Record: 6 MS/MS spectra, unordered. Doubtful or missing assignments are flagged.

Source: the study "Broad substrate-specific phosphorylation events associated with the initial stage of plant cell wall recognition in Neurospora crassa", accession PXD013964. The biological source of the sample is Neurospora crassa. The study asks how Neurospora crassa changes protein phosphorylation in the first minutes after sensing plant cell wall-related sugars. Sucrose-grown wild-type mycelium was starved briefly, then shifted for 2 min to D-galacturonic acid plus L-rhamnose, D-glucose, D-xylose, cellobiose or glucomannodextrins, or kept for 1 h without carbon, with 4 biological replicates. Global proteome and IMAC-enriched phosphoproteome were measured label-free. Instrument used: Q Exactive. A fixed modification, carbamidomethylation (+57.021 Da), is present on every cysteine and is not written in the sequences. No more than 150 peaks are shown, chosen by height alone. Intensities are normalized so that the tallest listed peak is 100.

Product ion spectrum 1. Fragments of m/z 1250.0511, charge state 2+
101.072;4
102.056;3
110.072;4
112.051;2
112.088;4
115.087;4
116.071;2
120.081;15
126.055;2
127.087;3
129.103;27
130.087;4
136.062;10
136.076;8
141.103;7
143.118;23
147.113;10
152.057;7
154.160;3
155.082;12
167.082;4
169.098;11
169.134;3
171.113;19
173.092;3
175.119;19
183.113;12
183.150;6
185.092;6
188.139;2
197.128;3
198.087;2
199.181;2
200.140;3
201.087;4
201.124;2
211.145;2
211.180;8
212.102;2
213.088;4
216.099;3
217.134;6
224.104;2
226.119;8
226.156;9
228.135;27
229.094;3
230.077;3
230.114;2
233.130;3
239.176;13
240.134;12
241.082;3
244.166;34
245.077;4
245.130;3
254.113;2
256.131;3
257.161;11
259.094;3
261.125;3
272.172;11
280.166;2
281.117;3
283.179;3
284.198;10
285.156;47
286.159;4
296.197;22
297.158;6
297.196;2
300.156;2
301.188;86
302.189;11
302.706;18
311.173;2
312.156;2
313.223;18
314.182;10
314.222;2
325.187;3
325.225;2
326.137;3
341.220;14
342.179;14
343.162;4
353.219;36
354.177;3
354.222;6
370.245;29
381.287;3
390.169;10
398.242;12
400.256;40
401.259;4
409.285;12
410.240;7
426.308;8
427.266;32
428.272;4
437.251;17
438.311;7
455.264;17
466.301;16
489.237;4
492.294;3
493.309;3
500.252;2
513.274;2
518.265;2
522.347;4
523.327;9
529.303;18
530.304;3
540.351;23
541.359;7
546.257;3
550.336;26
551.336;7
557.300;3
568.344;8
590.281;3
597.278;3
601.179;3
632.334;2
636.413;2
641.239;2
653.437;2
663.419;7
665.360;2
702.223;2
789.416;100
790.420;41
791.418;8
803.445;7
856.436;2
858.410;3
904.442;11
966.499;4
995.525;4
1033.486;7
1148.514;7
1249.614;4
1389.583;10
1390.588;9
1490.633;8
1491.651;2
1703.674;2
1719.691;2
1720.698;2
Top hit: unknown

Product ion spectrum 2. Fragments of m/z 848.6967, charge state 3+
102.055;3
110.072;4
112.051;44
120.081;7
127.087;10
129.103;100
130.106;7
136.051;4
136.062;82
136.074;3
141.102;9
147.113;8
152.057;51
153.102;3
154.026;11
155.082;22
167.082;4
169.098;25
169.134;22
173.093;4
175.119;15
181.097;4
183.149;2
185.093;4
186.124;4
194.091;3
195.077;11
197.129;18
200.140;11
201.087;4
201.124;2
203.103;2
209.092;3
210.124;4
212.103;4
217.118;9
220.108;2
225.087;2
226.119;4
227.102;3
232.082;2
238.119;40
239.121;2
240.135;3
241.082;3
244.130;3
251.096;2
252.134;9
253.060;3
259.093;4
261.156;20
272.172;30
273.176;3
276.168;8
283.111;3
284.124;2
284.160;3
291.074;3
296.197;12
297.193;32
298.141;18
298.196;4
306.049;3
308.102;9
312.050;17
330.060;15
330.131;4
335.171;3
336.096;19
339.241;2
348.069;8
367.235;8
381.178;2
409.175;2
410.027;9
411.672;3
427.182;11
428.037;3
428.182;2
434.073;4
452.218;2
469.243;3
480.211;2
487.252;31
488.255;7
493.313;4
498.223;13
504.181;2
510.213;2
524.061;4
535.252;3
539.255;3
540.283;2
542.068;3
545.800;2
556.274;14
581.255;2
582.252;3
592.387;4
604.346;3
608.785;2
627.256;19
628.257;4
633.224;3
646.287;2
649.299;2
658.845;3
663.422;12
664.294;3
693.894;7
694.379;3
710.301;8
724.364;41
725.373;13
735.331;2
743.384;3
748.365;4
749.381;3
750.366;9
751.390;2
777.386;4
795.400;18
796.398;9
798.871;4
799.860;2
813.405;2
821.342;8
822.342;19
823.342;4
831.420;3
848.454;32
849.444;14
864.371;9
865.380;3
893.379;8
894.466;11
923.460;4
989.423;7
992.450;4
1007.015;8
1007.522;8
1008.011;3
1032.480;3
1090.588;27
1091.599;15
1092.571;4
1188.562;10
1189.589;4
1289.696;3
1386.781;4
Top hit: T[Phospho]AT[Phospho]PAEEAEPAKPVVAPAS[Phospho]PENK
Certainty: 99%
PTMs: phosphorylation on T1, phosphorylation on T3 and phosphorylation on S19 | Calculated monoisotopic mass: 2543.0635 Da | Mass error: +1.9 ppm
Marked peaks: [(129.103, "y1-H2O"), (724.364, "y7-H3PO4"), (297.193, "PAK internal"), (487.252, "y4"), (1090.588, "y11-H3PO4"), (155.082, "b2-H3PO4"), (261.156, "y2"), (822.342, "y7"), (336.096, "b3-H3PO4"), (627.256, "PAEEAE internal"), (298.141, "PAE internal"), (795.400, "y8-H3PO4"), (1091.599, "y11-H3PO4+i"), (556.274, "y5-H3PO4"), (725.373, "y7-H3PO4+i"), (498.223, "PAEEA internal"), (296.197, "PVV internal"), (894.466, "y9-H3PO4"), (427.182, "PAEE internal"), (154.026, "a1"), (1188.562, "y11"), (796.398, "y8-H3PO4+i"), (367.235, "PVVA internal"), (893.379, "y8"), (1007.522, "y20-H3PO4^2+i"), (147.113, "y1"), (1007.015, "y20-H3PO4^2"), (130.106, "y1-H2O+i"), (693.894, "y14-H3PO4^2"), (488.255, "y4+i"), (592.387, "PAKPVV internal"), (434.073, "b3"), (992.450, "y9"), (823.342, "y7+i"), (298.196, "PAK internal+i"), (1386.781, "y14-H3PO4"), (628.257, "PAEEAE internal+i"), (493.313, "PAKPV internal"), (330.131, "AEE internal"), (102.055, "imm E"), (1008.011, "y20-H3PO4^2+2i"), (633.224, "b6-H3PO4"), (244.130, "y4^2"), (240.135, "APA internal"), (253.060, "b2"), (469.243, "y4-H2O"), (411.672, "y7^2"), (545.800, "y11-H3PO4^2"), (428.182, "PAEE internal+i")]

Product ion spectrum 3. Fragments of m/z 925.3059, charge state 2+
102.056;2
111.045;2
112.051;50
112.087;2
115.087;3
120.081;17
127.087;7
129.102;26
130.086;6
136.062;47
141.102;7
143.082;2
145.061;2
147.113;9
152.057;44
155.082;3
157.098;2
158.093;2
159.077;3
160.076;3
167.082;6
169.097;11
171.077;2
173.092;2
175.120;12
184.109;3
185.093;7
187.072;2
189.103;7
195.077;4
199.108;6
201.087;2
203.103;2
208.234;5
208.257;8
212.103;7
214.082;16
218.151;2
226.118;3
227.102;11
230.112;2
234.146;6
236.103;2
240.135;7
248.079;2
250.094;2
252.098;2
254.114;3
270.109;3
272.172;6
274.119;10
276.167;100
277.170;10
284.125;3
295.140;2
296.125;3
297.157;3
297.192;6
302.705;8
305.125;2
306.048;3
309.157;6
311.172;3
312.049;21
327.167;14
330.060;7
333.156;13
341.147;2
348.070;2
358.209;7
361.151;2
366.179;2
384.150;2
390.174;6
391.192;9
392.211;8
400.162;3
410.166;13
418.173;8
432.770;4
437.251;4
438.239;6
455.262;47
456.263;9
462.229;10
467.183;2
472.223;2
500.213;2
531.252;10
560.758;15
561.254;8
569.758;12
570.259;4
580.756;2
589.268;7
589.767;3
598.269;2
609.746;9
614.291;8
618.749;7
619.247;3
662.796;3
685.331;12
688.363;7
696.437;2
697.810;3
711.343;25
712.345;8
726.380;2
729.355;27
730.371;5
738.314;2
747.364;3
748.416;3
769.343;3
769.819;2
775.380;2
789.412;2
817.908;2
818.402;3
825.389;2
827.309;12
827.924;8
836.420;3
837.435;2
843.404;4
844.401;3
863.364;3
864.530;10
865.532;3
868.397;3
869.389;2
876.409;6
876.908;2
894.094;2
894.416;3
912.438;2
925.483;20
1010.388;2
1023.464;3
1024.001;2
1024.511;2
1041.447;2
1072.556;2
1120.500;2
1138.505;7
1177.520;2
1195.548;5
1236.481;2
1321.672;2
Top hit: SGS[Phospho]FGPES[Phospho]NPTS[Phospho]ADTR
Certainty: 55%
Other possibilities: S[Phospho]GSFGPES[Phospho]NPTS[Phospho]ADTR (35%)
Same sequence; the site is what is uncertain.
Marked peaks, taking the likeliest candidate: [(276.167, "y2"), (729.355, "y7-H3PO4"), (312.049, "b3"), (120.081, "imm F"), (214.082, "b3-H3PO4"), (175.120, "y1"), (827.309, "y7"), (531.252, "y5-H3PO4"), (462.229, "y4"), (277.170, "y2+i"), (391.192, "y3"), (418.173, "b5-H3PO4"), (618.749, "y11-H3PO4^2"), (730.371, "y7-H3PO4+i"), (843.404, "y8-H3PO4"), (284.125, "GPE internal"), (844.401, "y8-H3PO4+i"), (619.247, "y11-H3PO4^2+i"), (1010.388, "y9-H3PO4"), (102.056, "imm E"), (1236.481, "y11-H3PO4"), (361.151, "b4-H3PO4"), (158.093, "y1-NH3"), (145.061, "b2"), (112.087, "imm R-NH3")]

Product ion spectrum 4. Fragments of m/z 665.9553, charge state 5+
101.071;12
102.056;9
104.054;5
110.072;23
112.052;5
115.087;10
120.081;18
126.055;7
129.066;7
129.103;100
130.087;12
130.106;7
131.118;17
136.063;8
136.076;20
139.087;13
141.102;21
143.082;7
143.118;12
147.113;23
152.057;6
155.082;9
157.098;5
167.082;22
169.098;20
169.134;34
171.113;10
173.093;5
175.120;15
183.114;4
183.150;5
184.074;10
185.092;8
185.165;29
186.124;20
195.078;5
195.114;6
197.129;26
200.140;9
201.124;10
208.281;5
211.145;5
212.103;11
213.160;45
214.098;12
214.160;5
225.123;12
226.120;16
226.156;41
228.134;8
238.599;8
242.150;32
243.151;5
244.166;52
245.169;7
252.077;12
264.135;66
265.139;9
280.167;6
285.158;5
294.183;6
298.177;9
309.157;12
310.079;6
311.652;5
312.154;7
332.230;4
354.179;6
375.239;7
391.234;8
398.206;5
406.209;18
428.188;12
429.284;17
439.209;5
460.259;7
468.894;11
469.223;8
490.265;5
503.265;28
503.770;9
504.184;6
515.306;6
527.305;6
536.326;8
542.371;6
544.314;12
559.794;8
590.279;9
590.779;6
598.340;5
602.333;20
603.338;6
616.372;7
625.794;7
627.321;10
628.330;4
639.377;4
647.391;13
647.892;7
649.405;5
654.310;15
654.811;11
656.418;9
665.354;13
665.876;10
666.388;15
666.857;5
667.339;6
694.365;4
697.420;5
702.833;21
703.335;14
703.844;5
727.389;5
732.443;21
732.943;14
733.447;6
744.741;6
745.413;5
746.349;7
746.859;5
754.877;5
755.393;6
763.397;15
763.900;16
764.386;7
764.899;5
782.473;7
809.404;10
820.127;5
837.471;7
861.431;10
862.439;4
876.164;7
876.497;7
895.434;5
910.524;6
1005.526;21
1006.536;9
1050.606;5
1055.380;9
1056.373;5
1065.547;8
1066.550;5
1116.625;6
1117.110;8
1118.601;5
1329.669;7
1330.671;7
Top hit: not identified

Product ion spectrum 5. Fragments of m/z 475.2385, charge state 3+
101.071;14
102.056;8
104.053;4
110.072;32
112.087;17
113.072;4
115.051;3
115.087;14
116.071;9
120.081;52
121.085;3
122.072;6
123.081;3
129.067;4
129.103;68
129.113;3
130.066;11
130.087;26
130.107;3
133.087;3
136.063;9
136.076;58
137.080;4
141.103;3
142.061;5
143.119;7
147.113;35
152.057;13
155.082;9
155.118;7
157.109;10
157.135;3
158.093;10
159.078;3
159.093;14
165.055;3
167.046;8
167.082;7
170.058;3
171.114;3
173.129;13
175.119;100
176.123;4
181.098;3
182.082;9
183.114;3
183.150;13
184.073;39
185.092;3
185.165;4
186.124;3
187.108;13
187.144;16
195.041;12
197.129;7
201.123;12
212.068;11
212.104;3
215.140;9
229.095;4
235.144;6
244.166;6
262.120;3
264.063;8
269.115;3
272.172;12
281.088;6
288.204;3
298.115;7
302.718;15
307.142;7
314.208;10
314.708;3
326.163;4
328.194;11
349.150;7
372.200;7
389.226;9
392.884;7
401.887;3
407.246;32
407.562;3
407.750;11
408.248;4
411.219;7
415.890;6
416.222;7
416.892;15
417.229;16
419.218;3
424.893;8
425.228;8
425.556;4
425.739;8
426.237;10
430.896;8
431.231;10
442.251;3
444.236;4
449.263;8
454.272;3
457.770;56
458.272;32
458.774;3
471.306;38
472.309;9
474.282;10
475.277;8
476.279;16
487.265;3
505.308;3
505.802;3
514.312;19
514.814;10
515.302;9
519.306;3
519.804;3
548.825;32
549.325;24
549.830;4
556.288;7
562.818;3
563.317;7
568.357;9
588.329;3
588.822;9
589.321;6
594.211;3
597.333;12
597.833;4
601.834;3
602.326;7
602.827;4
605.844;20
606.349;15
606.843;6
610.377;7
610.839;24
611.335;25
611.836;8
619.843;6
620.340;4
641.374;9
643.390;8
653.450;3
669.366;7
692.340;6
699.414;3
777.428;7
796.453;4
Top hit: NNS[Phospho]LTWRPAKR at M+1
Certainty: 99%
PTMs: phosphorylation on S3 | Calculated monoisotopic mass: 1421.6929 Da
Marked peaks: [(175.119, "y1"), (457.770, "y7^2"), (471.306, "y4"), (407.246, "y6^2"), (458.272, "y7^2+i"), (548.825, "y9-H3PO4^2"), (549.325, "y9-H3PO4^2+i"), (605.844, "y10-H3PO4^2"), (514.312, "y8^2"), (112.087, "imm R-NH3"), (606.349, "y10-H3PO4^2+i"), (159.093, "imm W"), (212.068, "b2-NH3"), (407.750, "y6^2+i"), (514.814, "y8^2+i"), (314.208, "y5^2"), (158.093, "y1-NH3"), (157.109, "y1-H2O"), (472.309, "y4+i"), (298.115, "b3-H3PO4"), (610.377, "y5-NH3"), (606.843, "y10-H3PO4^2+2i"), (229.095, "b2"), (176.123, "y1+i"), (408.248, "y6^2+2i"), (444.236, "TWR internal"), (549.830, "y9-H3PO4^2+2i"), (796.453, "y6-NH3"), (442.251, "precursor-H3PO4^3"), (505.802, "y8-NH3^2"), (458.774, "y7^2+2i"), (129.113, "imm R"), (505.308, "y8-H2O^2"), (314.708, "y5^2+i")]

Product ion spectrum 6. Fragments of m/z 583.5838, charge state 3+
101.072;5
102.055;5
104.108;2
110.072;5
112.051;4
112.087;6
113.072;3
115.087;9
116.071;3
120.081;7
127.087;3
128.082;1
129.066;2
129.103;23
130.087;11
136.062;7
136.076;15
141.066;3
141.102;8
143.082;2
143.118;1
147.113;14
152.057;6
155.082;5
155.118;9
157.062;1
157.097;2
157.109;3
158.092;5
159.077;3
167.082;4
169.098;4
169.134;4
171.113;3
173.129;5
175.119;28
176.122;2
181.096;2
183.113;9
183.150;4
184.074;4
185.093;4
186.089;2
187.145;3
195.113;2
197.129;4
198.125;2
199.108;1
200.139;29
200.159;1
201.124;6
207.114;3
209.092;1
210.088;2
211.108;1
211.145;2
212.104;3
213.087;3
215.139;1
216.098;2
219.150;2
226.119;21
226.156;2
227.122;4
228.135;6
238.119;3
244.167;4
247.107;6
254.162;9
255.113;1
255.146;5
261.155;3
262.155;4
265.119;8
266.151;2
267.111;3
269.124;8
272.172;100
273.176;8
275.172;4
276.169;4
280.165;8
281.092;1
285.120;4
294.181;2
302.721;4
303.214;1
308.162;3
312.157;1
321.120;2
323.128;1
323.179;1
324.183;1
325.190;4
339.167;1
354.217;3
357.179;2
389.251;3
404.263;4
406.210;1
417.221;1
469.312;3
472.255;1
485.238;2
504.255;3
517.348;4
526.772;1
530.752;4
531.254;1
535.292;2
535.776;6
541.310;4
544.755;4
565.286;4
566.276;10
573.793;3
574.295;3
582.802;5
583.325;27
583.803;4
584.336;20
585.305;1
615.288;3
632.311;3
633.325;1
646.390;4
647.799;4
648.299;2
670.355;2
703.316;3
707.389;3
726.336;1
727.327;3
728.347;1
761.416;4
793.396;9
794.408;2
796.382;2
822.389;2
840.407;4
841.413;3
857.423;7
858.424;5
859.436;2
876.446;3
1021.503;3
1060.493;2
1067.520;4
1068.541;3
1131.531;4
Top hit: NIEYAS[Phospho]DDDELTRK
Certainty: 99%
PTMs: phosphorylation on S6 | Calculated monoisotopic mass: 1747.7302 Da | Mass error: -0.4 ppm
Marked peaks: [(200.139, "a2"), (129.103, "y1-H2O"), (136.076, "imm Y"), (147.113, "y1"), (130.087, "y1-NH3"), (228.135, "b2"), (112.087, "imm R-NH3"), (102.055, "imm E"), (646.390, "y5"), (1131.531, "y10-H3PO4"), (404.263, "y3"), (761.416, "y6"), (517.348, "y4"), (530.752, "y9-H3PO4^2"), (647.799, "y11-H3PO4^2"), (876.446, "y7"), (648.299, "y11-H3PO4^2+i"), (1060.493, "y9-H3PO4"), (357.179, "b3"), (339.167, "b3-H2O"), (531.254, "y9-H3PO4^2+i"), (303.214, "y2"), (211.108, "b2-NH3")]